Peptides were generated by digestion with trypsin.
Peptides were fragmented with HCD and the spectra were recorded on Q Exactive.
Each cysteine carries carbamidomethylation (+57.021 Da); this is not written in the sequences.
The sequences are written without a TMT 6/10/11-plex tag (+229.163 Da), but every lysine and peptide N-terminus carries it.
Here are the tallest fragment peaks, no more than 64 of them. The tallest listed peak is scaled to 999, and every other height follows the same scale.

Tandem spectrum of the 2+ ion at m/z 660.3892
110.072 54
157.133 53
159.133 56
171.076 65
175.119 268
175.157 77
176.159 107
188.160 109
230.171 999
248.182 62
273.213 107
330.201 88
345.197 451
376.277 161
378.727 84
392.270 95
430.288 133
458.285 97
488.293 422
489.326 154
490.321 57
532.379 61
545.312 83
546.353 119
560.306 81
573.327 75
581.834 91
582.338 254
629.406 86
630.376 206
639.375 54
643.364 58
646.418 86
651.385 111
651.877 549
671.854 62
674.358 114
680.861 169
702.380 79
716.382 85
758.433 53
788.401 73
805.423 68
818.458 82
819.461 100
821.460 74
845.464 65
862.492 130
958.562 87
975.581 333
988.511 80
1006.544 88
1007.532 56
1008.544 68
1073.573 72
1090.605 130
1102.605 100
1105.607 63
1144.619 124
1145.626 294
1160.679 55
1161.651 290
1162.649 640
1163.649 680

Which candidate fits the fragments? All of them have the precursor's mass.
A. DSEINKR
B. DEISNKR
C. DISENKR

Choice C, DISENKR.

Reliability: firm, 98%
Assigned peaks:
- 175.119: y1
- 532.379: y2
- 646.418: y3
- 862.492: y5
- 975.581: y6
- 488.293: y6(2+)
- 345.197: b1
- 458.285: b2
- 545.312: b3
- 674.358: b4
- 788.401: b5
- 573.327: b6(2+)
- 758.433: y4-NH3
- 845.464: y5-NH3
- 958.562: y6-NH3
- 430.288: a2
- 651.385: parent-H2O(2+)
- 651.877: parent-NH3(2+)
- 230.171: tag ion